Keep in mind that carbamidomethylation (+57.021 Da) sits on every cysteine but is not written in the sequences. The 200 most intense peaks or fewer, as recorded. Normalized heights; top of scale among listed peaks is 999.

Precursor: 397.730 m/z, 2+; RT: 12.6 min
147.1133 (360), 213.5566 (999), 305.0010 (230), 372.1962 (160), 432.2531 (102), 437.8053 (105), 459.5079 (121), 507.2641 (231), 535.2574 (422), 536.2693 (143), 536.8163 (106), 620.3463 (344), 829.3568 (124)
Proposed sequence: TRGGYLK [fairly high, 95%]
Chemical formula: C35H59N11O10 | Intensity explained: 34% | Bonds covered: 3 of 6 | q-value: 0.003 | Measured neutral mass: 793.445 Da
Peak labels: 147.1133 (y1), 372.1962 (b4), 535.2574 (b5), 507.2641 (a5)

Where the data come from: Organism: Mycobacterium tuberculosis. Sample details: material: cells; medium: Middlebrook 7H9 with OADC; extract: whole-cell lysate, in-gel trypsin digest. Digestion was done with trypsin. Note that the instrument was Q Exactive.